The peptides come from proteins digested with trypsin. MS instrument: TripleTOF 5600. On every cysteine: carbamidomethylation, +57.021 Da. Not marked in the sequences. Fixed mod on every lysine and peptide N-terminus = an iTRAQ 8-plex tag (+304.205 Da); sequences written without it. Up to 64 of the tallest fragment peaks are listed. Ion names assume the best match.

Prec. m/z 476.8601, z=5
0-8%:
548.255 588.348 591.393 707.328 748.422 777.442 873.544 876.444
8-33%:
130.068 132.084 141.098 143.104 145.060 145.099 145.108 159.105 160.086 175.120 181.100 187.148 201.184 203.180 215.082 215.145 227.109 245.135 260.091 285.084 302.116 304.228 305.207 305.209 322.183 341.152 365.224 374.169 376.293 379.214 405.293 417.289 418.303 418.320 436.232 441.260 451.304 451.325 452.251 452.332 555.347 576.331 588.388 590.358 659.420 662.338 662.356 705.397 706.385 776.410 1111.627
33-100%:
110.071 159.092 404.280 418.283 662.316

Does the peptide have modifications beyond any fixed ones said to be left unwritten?
No, nothing to report.

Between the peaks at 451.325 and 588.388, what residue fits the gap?
The observed gap, 137.063, agrees with the residue mass of histidine (H), 137.059.

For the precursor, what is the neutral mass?
The neutral mass is 2379.264 Da, from (m/z − 1.00728) × 5.

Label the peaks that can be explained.
immonium H at 110.071; b1 at 404.280; immonium W at 159.092; y2 at 588.388; b3 at 705.397; y3 at 659.420; a1 at 376.293; b4 at 776.410; y1 at 451.325; b2 at 590.358; y5 at 873.544

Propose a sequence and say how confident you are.
VWDAVSGDELMTLAHK
Est. probability: 0.99

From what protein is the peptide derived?
Serine-threonine kinase receptor-associated protein (STRAP, A0ABI7Z2K7), residues 85 to 100.